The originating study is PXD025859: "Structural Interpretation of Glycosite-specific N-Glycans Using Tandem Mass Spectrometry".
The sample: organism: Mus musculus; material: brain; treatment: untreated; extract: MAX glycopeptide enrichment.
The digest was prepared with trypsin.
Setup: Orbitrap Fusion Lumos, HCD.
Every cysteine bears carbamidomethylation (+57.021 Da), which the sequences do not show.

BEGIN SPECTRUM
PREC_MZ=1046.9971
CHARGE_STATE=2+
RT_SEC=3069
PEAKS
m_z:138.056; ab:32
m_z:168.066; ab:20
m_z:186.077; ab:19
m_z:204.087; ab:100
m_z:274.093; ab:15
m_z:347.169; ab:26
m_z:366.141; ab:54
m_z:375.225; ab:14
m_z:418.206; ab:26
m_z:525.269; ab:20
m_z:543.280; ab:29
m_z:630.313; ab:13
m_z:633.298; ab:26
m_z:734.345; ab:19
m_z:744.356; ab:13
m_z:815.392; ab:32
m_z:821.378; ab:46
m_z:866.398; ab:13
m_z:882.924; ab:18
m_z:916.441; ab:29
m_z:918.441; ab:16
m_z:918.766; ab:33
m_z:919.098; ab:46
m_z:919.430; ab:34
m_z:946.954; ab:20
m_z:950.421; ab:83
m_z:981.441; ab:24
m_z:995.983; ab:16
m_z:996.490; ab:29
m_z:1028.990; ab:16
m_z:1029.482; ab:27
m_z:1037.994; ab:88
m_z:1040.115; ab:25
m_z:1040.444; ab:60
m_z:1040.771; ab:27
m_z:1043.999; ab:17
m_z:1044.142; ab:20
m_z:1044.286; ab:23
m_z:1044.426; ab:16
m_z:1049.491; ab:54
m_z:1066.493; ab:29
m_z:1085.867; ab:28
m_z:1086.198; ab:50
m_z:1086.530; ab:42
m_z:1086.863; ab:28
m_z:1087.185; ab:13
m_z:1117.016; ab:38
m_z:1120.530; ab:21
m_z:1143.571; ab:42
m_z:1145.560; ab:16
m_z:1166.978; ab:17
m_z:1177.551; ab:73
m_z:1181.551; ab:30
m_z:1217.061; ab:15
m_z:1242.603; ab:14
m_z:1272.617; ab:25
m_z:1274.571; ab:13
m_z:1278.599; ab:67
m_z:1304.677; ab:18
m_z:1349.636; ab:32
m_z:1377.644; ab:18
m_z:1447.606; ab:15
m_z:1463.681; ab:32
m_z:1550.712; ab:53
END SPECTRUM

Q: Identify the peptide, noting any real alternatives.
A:
#1 AEGATLSNATGAVESTSQAGDR	0.99

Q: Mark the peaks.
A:
347.169 → y3
418.206 → y4
525.269 → b6-H2O
543.280 → b6
630.313 → b7
633.298 → y6
734.345 → y7
744.356 → b8
815.392 → b9
821.378 → y8
882.924 → y18++
916.441 → b10
918.441 → y19++
946.954 → y20++
950.421 → y9
1037.994 → precursor-H2O++
1049.491 → y10
1120.530 → y11
1143.571 → b13
1177.551 → y12
1272.617 → b14
1278.599 → y13
1349.636 → y14
1463.681 → y15
1550.712 → y16

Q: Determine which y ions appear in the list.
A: y3, y4, y6, y7, y8, y9, y10, y11, y12, y13, y14, y15, y16, y18, y19 and y20.

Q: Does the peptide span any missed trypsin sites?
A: None were missed.

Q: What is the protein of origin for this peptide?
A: Protein kinase C and casein kinase substrate in neurons protein 1 (Pacsin1, Q61644, Mus musculus), residues 320 to 341.

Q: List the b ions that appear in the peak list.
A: b6, b7, b8, b9, b10, b13 and b14.